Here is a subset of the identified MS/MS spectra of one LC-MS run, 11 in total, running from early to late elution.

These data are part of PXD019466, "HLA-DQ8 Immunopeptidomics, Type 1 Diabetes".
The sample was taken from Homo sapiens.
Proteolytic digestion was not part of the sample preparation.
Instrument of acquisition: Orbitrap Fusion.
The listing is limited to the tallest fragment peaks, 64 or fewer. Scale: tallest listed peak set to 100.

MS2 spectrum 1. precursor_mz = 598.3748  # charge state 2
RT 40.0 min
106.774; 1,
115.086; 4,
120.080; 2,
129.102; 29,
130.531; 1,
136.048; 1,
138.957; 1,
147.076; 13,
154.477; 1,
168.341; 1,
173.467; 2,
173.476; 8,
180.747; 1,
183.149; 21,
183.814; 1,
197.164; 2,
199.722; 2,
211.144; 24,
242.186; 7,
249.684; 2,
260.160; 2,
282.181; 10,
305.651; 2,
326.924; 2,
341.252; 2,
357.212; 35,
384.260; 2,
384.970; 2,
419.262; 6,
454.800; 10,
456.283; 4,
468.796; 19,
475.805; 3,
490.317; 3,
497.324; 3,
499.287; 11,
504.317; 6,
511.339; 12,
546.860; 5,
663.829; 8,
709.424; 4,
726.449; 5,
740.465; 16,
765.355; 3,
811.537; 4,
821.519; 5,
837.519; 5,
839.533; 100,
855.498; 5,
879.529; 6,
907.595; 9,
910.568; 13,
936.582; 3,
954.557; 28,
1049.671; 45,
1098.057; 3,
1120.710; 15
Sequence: IKVDKGVVPLAG, 99%
Peak identities: {"b8": 839.53, "b10": 1049.67, "y4": 357.21, "y10": 954.56, "PL internal": 211.14, "PL-CO internal": 183.15, "b9^2": 468.80, "b7": 740.47, "b11": 1120.71, "y2": 147.08, "PLA internal": 282.18, "b2": 242.19, "b8-H2O": 821.52, "y9": 855.50, "b4": 456.28, "a8": 811.54, "b9": 936.58, "b3": 341.25, "KGVV internal": 384.26, "y3": 260.16}

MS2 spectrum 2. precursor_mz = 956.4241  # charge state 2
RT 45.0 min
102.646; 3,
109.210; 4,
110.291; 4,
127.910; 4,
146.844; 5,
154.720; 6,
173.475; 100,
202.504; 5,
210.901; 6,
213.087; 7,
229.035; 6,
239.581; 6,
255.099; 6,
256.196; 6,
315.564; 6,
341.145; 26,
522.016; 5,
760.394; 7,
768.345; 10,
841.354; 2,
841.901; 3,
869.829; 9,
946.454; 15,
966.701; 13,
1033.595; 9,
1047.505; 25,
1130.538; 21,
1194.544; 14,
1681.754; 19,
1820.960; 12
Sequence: ETPDQFM[+15.9949]TADETRNLQ, 90%
Peak identities: {"PDQ internal": 341.15, "y9": 1047.51, "y10-CH4SO": 1130.54, "y14": 1681.75, "y8": 946.45, "y10": 1194.54, "b2-H2O": 213.09, "y6": 760.39}

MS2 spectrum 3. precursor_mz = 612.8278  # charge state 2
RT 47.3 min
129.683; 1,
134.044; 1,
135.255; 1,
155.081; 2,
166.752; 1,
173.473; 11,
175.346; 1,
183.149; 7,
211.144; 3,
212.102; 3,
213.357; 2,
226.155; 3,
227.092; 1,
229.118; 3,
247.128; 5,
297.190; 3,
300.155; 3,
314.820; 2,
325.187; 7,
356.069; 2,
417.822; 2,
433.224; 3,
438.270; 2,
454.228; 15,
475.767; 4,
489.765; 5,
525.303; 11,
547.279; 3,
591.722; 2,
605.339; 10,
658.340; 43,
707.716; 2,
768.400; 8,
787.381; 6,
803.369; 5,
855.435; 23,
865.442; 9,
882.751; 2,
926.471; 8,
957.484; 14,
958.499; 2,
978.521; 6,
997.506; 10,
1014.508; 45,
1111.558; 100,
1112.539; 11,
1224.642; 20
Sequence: LPGGLEPKGELD, 99%
Peak identities: {"y11": 1111.56, "y10": 1014.51, "y6": 658.34, "parent": 1224.64, "PGGLE internal": 454.23, "y9": 957.48, "PKGEL internal": 525.30, "b4": 325.19, "a2": 183.15, "b10": 978.52, "y7": 787.38, "y2": 247.13, "b10^2": 489.77, "GLE internal": 300.16, "PGG internal": 212.10, "y11-H2O^2": 547.28, "y2-H2O": 229.12, "PK internal": 226.16, "a4": 297.19, "b2": 211.14, "PG internal": 155.08, "b5": 438.27, "y1": 134.04}

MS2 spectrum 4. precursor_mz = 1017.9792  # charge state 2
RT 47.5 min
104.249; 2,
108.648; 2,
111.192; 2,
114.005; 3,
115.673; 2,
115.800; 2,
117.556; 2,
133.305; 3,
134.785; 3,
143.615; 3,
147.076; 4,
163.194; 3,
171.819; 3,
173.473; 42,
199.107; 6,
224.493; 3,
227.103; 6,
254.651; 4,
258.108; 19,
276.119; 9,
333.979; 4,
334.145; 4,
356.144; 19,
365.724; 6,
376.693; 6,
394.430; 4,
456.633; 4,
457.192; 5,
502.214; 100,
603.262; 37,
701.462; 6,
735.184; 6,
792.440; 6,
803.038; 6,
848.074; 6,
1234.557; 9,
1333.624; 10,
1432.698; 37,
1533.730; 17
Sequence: KPPSSGTSSEFEVVTPEEQ, 90%
Peak identities: {"y4": 502.21, "y5": 603.26, "b14": 1432.70, "PEE internal": 356.14, "y2-H2O": 258.11, "b15": 1533.73, "b13": 1333.62, "y2": 276.12, "b12": 1234.56, "TP internal": 199.11, "PE internal": 227.10, "TPEE internal": 457.19, "y1": 147.08}

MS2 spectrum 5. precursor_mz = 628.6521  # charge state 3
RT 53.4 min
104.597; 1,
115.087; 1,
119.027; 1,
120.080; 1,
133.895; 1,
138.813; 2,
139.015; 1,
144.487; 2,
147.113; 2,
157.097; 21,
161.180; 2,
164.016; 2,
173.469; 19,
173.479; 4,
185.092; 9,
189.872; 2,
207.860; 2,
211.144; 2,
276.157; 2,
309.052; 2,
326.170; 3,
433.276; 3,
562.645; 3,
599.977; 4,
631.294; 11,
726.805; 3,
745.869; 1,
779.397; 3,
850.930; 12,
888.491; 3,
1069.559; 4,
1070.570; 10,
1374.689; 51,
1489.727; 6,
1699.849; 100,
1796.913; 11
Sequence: SPPLDPTERFLPEEEK, 90%
Peak identities: {"y14": 1699.85, "y11": 1374.69, "a2": 157.10, "y5": 631.29, "y15": 1796.91, "b2": 185.09, "y12": 1489.73, "PLD internal": 326.17, "y2": 276.16, "PL internal": 211.14, "y1": 147.11, "imm F": 120.08}

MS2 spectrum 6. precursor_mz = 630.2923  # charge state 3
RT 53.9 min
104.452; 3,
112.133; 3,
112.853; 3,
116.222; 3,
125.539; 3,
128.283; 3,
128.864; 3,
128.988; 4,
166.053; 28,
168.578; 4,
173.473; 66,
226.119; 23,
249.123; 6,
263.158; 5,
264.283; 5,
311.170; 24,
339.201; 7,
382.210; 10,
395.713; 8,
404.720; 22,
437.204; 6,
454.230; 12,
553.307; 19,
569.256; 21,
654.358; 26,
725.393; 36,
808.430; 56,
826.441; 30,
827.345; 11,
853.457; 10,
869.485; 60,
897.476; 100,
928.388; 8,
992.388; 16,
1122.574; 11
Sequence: DRAPLTATAPQLDDEEM[+15.9949], 90%
Peak identities: {"b9": 897.48, "a9": 869.49, "b8-H2O": 808.43, "b7": 725.39, "b8": 826.44, "y1": 166.05, "b6": 654.36, "PQ internal": 226.12, "b8-H2O^2": 404.72, "PQLDD internal": 569.26, "b5": 553.31, "y8": 992.39, "PQLD internal": 454.23, "y8-CH4SO": 928.39, "PQL internal": 339.20}

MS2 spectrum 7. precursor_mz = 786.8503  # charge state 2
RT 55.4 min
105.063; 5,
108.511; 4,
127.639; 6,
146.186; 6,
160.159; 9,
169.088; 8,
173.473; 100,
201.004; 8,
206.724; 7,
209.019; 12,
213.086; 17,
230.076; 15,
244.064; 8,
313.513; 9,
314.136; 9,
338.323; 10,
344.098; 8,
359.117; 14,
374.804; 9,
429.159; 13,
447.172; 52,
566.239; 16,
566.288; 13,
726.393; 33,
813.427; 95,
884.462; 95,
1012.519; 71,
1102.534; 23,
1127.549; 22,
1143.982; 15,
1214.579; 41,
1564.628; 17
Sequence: DNESDQASGAYIFR, 99%
Peak identities: {"y8": 884.46, "y7": 813.43, "y9": 1012.52, "y11": 1214.58, "y6": 726.39, "y10": 1127.55, "b2": 230.08, "b3": 359.12}

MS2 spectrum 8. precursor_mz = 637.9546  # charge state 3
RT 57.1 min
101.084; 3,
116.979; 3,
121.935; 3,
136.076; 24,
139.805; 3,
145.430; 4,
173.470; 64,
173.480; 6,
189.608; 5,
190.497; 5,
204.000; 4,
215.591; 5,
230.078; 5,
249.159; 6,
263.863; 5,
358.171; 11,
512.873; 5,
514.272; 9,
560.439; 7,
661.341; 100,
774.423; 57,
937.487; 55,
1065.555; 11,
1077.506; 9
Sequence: DNESDQASGAYIFRPNQ, 90%
Peak identities: {"y5": 661.34, "y6": 774.42, "y7": 937.49, "imm Y": 136.08, "y9": 1065.56, "y3": 358.17, "y4": 514.27, "b2": 230.08}

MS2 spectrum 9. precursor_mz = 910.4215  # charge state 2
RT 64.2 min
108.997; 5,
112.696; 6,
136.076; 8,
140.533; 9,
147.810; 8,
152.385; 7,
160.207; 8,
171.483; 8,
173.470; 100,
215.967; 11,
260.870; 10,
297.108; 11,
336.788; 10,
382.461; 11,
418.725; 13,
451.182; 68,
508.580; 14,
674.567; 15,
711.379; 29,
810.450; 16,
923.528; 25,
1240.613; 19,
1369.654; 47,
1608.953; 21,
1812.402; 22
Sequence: [+42.0106]-ATRSPGVVISDDEPGYD, 90%
Peak identities: {"y4": 451.18, "b13": 1369.65, "b7": 711.38, "b9": 923.53, "b12": 1240.61, "b8": 810.45, "y2": 297.11, "imm Y": 136.08}

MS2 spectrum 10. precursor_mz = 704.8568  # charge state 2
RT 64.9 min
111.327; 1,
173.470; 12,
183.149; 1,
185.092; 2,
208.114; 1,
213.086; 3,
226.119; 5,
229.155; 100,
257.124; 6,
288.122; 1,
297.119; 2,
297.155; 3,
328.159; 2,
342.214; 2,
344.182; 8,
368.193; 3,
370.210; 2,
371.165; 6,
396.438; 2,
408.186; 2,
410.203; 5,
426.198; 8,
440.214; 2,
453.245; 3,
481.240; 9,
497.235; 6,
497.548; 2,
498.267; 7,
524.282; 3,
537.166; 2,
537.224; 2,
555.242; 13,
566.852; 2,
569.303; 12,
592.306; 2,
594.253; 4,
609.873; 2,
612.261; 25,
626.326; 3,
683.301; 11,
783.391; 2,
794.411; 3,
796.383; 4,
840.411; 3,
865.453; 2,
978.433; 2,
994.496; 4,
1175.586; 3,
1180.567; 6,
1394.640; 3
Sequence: GGAAQLAGPAAEADPL, 99%
Peak identities: {"y2": 229.16, "PAAEAD internal": 555.24, "b7": 569.30, "b6-NH3": 481.24, "y3": 344.18, "b6": 498.27, "b14": 1180.57, "b4": 257.12, "AGP internal": 226.12, "b12": 994.50, "AGPA internal": 297.16, "y9": 840.41, "b8": 626.33, "DP internal": 213.09, "b10": 794.41, "y8": 783.39, "DP-CO internal": 185.09, "b11": 865.45, "PAAEA internal": 440.21, "QLAG internal": 370.21, "GAAQ internal": 328.16}

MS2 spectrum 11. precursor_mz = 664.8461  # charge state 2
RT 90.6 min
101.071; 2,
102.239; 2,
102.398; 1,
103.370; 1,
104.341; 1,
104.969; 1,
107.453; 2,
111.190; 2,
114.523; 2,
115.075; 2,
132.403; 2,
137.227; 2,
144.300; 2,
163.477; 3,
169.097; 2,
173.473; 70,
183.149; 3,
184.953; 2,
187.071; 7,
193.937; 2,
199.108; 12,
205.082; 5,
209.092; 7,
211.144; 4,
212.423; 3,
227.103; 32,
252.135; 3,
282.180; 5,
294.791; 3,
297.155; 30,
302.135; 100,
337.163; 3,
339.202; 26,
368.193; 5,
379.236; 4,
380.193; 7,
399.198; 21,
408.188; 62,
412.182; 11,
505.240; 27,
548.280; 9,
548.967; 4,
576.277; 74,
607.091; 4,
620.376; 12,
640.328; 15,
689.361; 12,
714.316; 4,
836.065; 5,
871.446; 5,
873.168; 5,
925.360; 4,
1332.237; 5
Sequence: [-17.0265]-QPAQPALPIQPEG, 99%
Peak identities: {"y3": 302.14, "b6": 576.28, "b4": 408.19, "PE internal": 227.10, "PAQ internal": 297.16, "b5": 505.24, "PIQ internal": 339.20, "y6": 640.33, "PE-CO internal": 199.11, "b7": 689.36, "PALPIQ internal": 620.38, "y4-H2O": 412.18, "a6": 548.28, "a4": 380.19, "y2-H2O": 187.07, "b2": 209.09, "PAL internal": 282.18, "AQPA internal": 368.19, "y2": 205.08, "LP internal": 211.14, "PALP internal": 379.24, "LP-CO internal": 183.15, "a3": 252.14, "PA internal": 169.10, "imm Q": 101.07}